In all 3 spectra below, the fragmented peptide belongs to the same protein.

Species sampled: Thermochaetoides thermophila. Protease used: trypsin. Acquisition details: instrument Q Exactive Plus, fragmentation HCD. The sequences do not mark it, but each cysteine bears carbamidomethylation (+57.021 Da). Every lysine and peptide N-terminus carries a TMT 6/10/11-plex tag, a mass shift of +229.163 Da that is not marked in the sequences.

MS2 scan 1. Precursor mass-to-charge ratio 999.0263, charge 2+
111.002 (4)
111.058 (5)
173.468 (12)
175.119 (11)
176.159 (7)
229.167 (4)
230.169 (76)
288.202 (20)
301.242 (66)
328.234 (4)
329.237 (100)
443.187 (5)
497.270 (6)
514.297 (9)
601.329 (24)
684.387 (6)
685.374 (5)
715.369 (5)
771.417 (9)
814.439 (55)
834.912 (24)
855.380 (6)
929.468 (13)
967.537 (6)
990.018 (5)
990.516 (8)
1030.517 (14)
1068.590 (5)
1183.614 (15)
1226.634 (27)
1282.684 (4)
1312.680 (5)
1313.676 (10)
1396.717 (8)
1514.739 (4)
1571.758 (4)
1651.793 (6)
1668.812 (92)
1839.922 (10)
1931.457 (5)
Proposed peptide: VPGSNSPVTN[Deamidated]VNSPEIR
Reliability: 0.99
Peak assignments: y1 at 175.119; intact tag at 230.169; y2 at 288.202; a1 at 301.242; b1 at 329.237; internal-PGSNS at 443.187; y4-NH3 at 497.270; y4 at 514.297; y5 at 601.329; b5 at 684.387; y6 at 715.369; b6 at 771.417; y7 at 814.439; y16++ at 834.912; y8 at 929.468; b8 at 967.537; parent-H2O++ at 990.018; parent-NH3++ at 990.516; y9 at 1030.517; b9 at 1068.590; b10 at 1183.614; y11 at 1226.634; b11 at 1282.684; y12 at 1313.676; b12 at 1396.717; y14 at 1514.739; y15 at 1571.758; y16-NH3 at 1651.793; y16 at 1668.812

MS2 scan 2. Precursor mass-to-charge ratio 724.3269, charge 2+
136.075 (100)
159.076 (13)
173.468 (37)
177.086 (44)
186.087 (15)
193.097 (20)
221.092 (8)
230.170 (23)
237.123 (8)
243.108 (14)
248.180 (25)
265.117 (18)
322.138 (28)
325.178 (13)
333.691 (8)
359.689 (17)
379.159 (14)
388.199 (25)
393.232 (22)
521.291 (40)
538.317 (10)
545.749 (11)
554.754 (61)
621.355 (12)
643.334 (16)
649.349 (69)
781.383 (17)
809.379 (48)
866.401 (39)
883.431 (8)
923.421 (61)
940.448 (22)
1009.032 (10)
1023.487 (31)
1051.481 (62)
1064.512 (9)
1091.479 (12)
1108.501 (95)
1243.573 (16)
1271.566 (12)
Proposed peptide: YQQCGGQGYTG
Reliability: 0.99
Peak assignments: imm Y at 136.075; y2-H2O at 159.076; y2 at 177.086; internal-GQ at 186.087; internal-GY-CO at 193.097; internal-GY at 221.092; intact tag at 230.170; internal-YT-CO at 237.123; internal-GGQ at 243.108; internal-YT at 265.117; y3-H2O at 322.138; y4-H2O at 379.159; b1 at 393.232; b2 at 521.291; a3 at 621.355; b3 at 649.349; a4 at 781.383; b4 at 809.379; b5 at 866.401; b6 at 923.421; a7 at 1023.487; b7 at 1051.481; b8-NH3 at 1091.479; b8 at 1108.501; a9 at 1243.573; b9 at 1271.566

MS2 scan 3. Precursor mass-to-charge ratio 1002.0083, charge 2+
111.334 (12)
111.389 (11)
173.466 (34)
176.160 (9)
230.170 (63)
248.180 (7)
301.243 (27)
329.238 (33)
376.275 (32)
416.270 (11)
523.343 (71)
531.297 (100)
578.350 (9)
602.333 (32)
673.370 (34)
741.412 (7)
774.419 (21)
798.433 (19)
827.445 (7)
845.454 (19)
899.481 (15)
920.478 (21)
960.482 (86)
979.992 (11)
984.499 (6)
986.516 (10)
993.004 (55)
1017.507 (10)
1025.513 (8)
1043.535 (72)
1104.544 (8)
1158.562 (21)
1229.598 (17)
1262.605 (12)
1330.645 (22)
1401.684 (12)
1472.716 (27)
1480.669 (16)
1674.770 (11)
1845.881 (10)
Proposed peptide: VSDAATADGSTGW[Dioxidation]FK
Reliability: 0.90
Peak assignments: intact tag at 230.170; a1 at 301.243; b1 at 329.238; y1 at 376.275; b2 at 416.270; y2 at 523.343; b3 at 531.297; b4 at 602.333; b5 at 673.370; y3 at 741.412; b6 at 774.419; y4 at 798.433; b7-H2O at 827.445; b7 at 845.454; y5 at 899.481; b8 at 960.482; y6 at 986.516; parent-H2O++ at 993.004; b9 at 1017.507; y7 at 1043.535; b10 at 1104.544; y8 at 1158.562; y9 at 1229.598; b12 at 1262.605; y10 at 1330.645; y11 at 1401.684; y12 at 1472.716; b13 at 1480.669; y14 at 1674.770

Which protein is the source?
lytic cellulose monooxygenase (C4-dehydrogenating) (CTHT_0022130, G0S408, Chaetomium thermophilum).

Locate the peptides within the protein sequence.
VPGSNSPVTNVNSPEIR (40-56), VSDAATADGSTGWFK (109-123), YQQCGGQGYTG (290-300).

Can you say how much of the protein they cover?
The protein has 322 residues and they cover 43 of them (13%).